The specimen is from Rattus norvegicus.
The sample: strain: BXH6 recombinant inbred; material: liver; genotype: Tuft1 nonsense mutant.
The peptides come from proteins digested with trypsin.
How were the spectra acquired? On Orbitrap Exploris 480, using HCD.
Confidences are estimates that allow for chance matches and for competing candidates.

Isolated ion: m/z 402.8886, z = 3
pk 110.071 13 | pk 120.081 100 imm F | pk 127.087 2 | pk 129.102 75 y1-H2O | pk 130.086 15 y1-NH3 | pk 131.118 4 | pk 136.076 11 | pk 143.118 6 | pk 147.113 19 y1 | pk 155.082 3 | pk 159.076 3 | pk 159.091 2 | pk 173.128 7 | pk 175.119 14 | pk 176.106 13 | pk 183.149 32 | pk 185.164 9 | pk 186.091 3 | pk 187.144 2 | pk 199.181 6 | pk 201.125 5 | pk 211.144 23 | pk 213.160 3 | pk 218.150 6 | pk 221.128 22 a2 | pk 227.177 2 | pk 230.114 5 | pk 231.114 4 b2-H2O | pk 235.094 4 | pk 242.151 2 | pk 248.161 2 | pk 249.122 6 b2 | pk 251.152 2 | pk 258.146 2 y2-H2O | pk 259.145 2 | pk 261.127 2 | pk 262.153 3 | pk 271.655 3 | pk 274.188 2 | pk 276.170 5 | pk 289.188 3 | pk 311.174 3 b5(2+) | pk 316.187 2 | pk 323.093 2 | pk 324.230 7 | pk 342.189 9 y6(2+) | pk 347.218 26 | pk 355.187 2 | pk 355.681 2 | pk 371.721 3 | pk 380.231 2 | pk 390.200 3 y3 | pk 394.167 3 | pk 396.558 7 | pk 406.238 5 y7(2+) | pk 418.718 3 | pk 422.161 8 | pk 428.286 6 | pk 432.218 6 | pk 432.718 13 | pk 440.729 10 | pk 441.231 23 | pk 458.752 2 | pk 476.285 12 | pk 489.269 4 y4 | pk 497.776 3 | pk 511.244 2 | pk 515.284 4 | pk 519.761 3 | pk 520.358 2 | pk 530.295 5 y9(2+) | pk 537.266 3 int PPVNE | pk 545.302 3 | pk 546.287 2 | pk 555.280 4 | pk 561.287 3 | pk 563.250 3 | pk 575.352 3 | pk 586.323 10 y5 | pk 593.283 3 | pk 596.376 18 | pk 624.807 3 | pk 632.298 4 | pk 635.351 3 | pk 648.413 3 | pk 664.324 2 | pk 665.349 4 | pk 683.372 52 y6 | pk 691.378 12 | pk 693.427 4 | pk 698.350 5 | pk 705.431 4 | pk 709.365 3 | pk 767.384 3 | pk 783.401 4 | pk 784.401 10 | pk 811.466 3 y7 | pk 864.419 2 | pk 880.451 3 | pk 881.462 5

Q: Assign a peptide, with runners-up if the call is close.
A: {"FTFKPPVNEK": 0.99}

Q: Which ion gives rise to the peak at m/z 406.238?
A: That's y7(2+) at m/z 406.238, in other words the last 7 residues (KPPVNEK), charge 2+.

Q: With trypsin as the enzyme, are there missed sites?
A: The peptide contains none.

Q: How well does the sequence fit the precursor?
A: -0.4 ppm, based on a calculated m/z of 402.8888.

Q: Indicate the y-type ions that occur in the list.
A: y1, y3, y4, y5, y6, y7 and y9.